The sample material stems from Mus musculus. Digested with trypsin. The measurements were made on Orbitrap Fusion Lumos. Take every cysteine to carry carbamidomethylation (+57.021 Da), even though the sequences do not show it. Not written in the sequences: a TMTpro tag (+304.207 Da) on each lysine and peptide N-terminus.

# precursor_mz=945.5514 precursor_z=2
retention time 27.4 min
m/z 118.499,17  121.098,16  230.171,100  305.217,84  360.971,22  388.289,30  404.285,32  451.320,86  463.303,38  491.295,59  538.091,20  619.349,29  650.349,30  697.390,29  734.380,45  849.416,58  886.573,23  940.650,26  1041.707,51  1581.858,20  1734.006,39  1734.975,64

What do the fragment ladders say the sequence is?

Precursor (2+) at m/z 945.5514: neutral mass 1889.088 Da.

Beginning at water plus a proton (19.018), read the y ions from the C-terminus:
y1 451.320: +432.302 = K(+304.21)
y3 940.650: +489.330 = perhaps G + K(+304.21) (order unknown)
y4 1041.707: +101.057 = T
The gap from the last y ion to the whole peptide (MH+) is 848.39, which corresponds to a stretch that the mass alone does not identify

b series | from N-terminus | start H+ (1.007):
b1 491.295: +490.288 = W with the terminal +304.21
b2 619.349: +128.054 = Q
b3 734.380: +115.031 = D
b4 849.416: +115.036 = D

The steps fix WQDDT[489.330 Da]K, where a mass stands for residues that they leave open.

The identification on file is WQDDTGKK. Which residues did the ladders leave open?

489.330 Da is GK(+304.21), whose residues add up to 489.324.
The whole peptide comes to 1889.083 Da, against 1889.088 measured.

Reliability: 99%
Peaks accounted for:
305.217: intact tag
451.320: y1
463.303: a1
491.295: b1
619.349: b2
734.380: b3
849.416: b4
940.650: y3
1041.707: y4